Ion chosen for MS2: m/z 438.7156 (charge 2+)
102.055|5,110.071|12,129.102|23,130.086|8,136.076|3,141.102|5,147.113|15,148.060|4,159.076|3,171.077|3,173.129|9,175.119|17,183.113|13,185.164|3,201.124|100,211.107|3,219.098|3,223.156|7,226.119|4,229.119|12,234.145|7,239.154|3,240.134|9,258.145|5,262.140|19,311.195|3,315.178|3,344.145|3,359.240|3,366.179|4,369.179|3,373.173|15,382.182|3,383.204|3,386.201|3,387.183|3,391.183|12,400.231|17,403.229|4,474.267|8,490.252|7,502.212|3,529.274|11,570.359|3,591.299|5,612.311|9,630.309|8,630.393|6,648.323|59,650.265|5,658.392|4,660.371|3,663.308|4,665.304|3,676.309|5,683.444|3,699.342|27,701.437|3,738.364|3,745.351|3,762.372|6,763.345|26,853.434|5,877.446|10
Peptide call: ISM[Oxidation]EPQR
Confidence in the match: good, 90%
Other possibilities: nothing close
Chemical formula: C35H61N11O13S
Precursor mass error: -0.5 ppm
Intensity explained: 43%
Backbone bonds with an ion: 5 of 6
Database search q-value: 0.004
Protein: Uncharacterized protein (g.31530, A0A1B6GWY4)
Protein positions: 497-503
Precursor neutral mass: 875.417 Da
Order taken from the database: P5-Q6
Peaks accounted for: 201.124 [b_2], 699.342 [y_6-CH4SO], 763.345 [y_6], 175.119 [y_1], 400.231 [y_3], 373.173 [y_6-H2O++], 183.113 [b_2-H2O], 529.274 [y_4], 612.311 [y_5-CH4SO], 173.129 [a_2], 102.055 [imm. E], 676.309 [y_5], 383.204 [y_3-NH3]
Likely interfering peptide: DLGTVEDK/2 at m/z 438.72, with 147.113 [y_1], 229.119 [b_2], 262.140 [y_2], 391.183 [y_3], 490.252 [y_4], 591.299 [y_5], 648.323 [y_6]

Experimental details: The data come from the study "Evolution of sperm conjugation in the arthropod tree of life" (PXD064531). Recorded for this sample: organism: Cuerna striata; material: spermatostyles (pooled from several males); extract: SDS-PAGE gel slice, in-gel tryptic digest; fraction: gel slice 3. Protein cleavage by trypsin. Instrument used: Orbitrap Fusion Lumos.